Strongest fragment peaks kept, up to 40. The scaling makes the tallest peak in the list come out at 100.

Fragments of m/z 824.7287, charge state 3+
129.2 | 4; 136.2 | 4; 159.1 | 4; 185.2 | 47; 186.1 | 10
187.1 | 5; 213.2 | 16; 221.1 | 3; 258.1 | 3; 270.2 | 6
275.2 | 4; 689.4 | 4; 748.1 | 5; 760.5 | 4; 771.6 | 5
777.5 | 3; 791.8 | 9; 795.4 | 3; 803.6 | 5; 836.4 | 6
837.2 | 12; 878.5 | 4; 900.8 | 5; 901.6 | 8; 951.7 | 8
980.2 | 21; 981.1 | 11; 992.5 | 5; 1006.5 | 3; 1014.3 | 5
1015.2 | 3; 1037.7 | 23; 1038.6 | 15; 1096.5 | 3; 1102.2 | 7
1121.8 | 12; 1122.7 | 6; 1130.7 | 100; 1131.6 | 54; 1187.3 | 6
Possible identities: {"VIGEDGTEGYSDLFRENAMLQK": "90%"}
PTMs: none; Molecular formula: C106H166N28O38S; Calculated mass: 2471.1639 Da; Error: +0.2 ppm; Share of listed intensity explained: 60%; Bond coverage: 9 of 21; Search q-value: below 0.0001; From protein: Kinesin-like protein KIF21B (Kif21b, Q9QXL1); Location: 409-430
Peak labels: 1130.7 [y20^2], 185.2 [a2], 1037.7 [y18^2], 980.2 [y17^2], 213.2 [b2], 1121.8 [y20-H2O^2], 791.8 [y21^3], 951.7 [y16^2], 1102.2 [y19^2], 836.4 [y14^2], 1187.3 [y21^2], 270.2 [b3], 900.8 [y15^2], 136.2 [imm Y], 275.2 [y2], 258.1 [y2-NH3]

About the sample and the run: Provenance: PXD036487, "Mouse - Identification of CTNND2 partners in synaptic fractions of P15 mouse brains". Taxonomy: Mus musculus. Recorded for this sample: strain: Swiss; material: brain synaptic membrane fraction; time: postnatal day 15. Peptides were generated by digestion with trypsin. Note that the data were acquired on Orbitrap Fusion with HCD fragmentation. Low-resolution MS/MS; allow 0.5 m/z on fragment masses.